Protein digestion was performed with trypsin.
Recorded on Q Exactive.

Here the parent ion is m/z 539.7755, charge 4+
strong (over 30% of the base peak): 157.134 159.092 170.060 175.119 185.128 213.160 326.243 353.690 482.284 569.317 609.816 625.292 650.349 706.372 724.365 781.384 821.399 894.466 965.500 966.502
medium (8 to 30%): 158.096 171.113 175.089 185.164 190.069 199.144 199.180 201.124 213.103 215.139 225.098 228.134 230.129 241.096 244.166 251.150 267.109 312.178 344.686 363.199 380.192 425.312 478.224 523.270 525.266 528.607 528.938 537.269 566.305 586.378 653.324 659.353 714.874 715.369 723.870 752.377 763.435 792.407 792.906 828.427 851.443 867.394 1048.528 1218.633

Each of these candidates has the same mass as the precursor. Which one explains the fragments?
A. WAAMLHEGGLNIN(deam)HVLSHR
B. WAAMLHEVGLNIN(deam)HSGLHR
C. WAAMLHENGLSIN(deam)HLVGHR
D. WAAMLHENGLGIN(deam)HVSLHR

Answer: B (WAAMLHEVGLNIN(deam)HSGLHR). Ion types: b and y; matched: 7 for A, 15 for B, 7 for C and 7 for D.

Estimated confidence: confident
Labelled peaks: y_1 +R 175.12, y_2 +H 312.18, y_4 +GL 482.28, y_5 +S 569.32, y_6 +H 706.37, y_6²⁺ 353.69, y_7 +N(deam) 821.40, y_9 +NI 1048.53, y_11 +GL 1218.63, y_11²⁺ 609.82, y_12²⁺ +V 659.35, y_13²⁺ +E 723.87, y_14²⁺ +H 792.41, y_14³⁺ 528.61, y_15³⁺ +L 566.31, y_6-H2O²⁺ 344.69, y_12-H2O²⁺ 650.35, y_13-H2O²⁺ 714.87, y_13-NH3²⁺ 715.37, a_2 230.13, internal-LHE 380.19, imm. W 159.09, y_14³⁺+i 528.94, y_14²⁺+i 792.91